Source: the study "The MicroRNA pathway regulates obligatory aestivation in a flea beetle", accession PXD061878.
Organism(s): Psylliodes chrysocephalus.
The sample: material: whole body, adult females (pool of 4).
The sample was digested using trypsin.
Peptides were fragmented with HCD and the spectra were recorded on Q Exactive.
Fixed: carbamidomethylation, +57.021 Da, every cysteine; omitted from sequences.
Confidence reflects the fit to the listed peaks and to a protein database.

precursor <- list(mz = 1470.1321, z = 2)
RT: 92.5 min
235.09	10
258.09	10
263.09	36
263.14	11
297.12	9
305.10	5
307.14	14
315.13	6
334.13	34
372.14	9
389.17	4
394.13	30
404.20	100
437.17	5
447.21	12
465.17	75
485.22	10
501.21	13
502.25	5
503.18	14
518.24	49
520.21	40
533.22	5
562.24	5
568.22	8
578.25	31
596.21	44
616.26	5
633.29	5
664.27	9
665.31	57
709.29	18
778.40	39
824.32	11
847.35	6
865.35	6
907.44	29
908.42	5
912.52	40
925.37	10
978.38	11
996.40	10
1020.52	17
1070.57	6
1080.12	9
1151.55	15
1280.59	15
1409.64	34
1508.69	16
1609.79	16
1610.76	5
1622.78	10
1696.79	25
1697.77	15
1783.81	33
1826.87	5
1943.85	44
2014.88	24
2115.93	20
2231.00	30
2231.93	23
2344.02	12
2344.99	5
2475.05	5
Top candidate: MMMAMIDTACSSTVEEMLEIFNPCK [0.99]
Modifications: only the fixed ones; Calculated monoisotopic mass: 2938.2423 Da; Share of listed intensity explained: 73%; Cleavages seen: 21 of 24; Source protein: Uncharacterized protein (PSYICH_LOCUS2493, A0A9P0CHA6); Position in protein: 126-150; Protein's organism: Psylliodes chrysocephalus; Precursor neutral mass: 2938.250 Da
Interpreted peaks: {"a2": 235.09, "PC internal": 258.09, "b2": 263.09, "y2": 307.14, "MMA internal": 334.13, "b3": 394.13, "y3": 404.20, "a4": 437.17, "MAMI internal": 447.21, "b4": 465.17, "y4-NH3": 501.21, "y4": 518.24, "b5": 596.21, "y5": 665.31, "b6": 709.29, "y6": 778.40, "b7": 824.32, "y7": 907.44, "b8": 925.37, "b9-H2O": 978.38, "b9": 996.40, "y8": 1020.52, "y9": 1151.55, "y10": 1280.59, "y11": 1409.64, "y12": 1508.69, "y14": 1696.79, "y15": 1783.81, "y16": 1943.85, "y17": 2014.88, "y18": 2115.93, "y19": 2231.00, "y20": 2344.02, "y21": 2475.05}